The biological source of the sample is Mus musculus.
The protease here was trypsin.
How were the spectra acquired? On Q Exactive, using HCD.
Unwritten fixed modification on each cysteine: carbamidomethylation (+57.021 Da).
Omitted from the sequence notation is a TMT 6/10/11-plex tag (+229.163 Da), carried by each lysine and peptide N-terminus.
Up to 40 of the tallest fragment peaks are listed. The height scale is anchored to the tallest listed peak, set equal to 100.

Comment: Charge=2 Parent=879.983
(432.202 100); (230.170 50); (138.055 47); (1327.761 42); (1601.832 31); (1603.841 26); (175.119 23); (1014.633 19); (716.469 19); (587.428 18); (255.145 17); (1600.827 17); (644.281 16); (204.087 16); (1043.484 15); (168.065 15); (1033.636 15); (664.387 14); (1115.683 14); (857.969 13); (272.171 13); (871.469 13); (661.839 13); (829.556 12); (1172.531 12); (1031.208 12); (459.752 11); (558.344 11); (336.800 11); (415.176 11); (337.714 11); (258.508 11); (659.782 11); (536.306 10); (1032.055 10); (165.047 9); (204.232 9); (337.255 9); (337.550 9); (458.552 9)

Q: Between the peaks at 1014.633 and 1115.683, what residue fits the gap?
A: The spacing of 101.050 matches threonine (T), whose residue mass is 101.048.

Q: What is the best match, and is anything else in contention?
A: {"KELANTPDCPR": "99%"}

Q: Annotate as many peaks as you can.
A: 432.202 is y3, 230.170 is intact tag, 1327.761 is b8, 175.119 is y1, 1014.633 is b5, 716.469 is b2, 587.428 is b1, 255.145 is y2-17, 644.281 is y5, 1043.484 is y9, 664.387 is b8^2, 1115.683 is b6, 272.171 is y2, 871.469 is precursor-17^2, 829.556 is b3, 1172.531 is y10, 558.344 is b6^2, 415.176 is y3-17

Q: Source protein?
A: Phosphatidylinositol transfer protein beta isoform (Pitpnb, P53811), residues 179 to 189.

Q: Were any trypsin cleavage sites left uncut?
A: The missed-cleavage count is 1, with no cut after K1.

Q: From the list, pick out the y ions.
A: y1, y2, y3, y5, y9 and y10.